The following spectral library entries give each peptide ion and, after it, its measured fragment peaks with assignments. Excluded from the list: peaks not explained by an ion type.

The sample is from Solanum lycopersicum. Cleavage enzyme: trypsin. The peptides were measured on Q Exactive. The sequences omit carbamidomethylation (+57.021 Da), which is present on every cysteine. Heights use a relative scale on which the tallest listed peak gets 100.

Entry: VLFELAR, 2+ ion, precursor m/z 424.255
(120.081 33) <F immonium> / (158.094 3) <y(1)-NH3> / (175.119 30) <y(1)> / (185.165 59) <a(2)> / (213.160 18) <b(2)> /
(229.130 3) <y(2)-NH3> / (246.157 5) <y(2)> / (249.125 4) <internal FE-CO> / (277.119 15) <internal FE> / (359.240 27) <y(3)> /
(390.203 10) <internal LFE> / (488.282 27) <y(4)> / (635.352 100) <y(5)> / (748.438 20) <y(6)>
Confidence: near certain

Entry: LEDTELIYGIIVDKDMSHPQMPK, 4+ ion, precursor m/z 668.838
(110.072 7) <H immonium> / (129.102 45) <y(1)-H2O> / (130.086 8) <y(1)-NH3> / (136.076 62) <Y immonium> / (147.113 15) <y(1)> /
(185.165 10) <internal IV-CO> / (189.086 8) <internal DT-CO> / (199.071 28) <internal DT-H2O> / (213.159 9) <internal IV> / (215.139 100) <a(2)> /
(217.082 9) <internal DT> / (226.118 8) <internal PQ> / (226.153 8) <y(2)-H2O> / (231.097 24) <internal TE> / (243.134 80) <b(2)> /
(244.166 40) <y(2)> / (284.197 10) <internal GII> / (328.114 47) <internal EDT-H2O> / (334.175 29) <internal IYG> / (344.182 25) <internal TEL> /
(346.125 42) <internal EDT> / (357.160 8) <internal PQM> / (358.163 9) <b(3)> / (375.206 15) <y(3)> / (441.200 7) <b(4)-H2O> /
(447.261 11) <internal LIYG> / (459.206 20) <b(4)> / (509.257 7) <y(13)+++> / (570.244 14) <b(5)-H2O> / (588.256 8) <b(5)> /
(599.790 9) <y(10)++> / (600.318 84) <y(5)> / (657.301 25) <y(11)++> / (706.837 12) <y(12)++> / (763.378 30) <y(13)++> /
(824.409 13) <y(7)> / (848.427 49) <y(15)++> / (929.965 61) <y(16)++> / (955.447 10) <y(8)> / (986.506 35) <y(17)++> /
(1070.471 27) <y(9)> / (1198.574 9) <y(10)> / (1313.604 35) <y(11)> / (1412.670 12) <y(12)> / (1525.758 12) <y(13)>
Confidence: near certain